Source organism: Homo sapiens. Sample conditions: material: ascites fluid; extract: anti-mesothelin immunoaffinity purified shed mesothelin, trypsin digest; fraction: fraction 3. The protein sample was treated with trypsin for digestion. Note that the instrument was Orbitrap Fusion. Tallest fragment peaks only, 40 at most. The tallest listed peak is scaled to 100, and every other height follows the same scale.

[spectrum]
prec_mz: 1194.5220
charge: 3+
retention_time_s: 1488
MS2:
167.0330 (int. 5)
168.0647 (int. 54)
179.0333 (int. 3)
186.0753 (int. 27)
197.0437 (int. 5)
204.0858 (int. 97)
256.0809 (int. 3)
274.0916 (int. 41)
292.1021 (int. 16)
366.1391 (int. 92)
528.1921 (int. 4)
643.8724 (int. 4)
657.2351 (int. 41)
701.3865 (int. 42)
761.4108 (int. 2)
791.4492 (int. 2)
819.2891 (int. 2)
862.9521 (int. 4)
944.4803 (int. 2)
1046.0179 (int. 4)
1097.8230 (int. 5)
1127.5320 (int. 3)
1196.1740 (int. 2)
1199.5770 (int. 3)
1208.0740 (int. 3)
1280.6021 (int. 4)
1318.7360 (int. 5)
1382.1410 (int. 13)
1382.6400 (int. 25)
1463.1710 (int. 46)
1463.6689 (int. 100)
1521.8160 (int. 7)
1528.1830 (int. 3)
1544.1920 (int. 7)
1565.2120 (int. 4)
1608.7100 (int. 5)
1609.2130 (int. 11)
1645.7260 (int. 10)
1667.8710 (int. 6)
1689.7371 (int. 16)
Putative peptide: not identified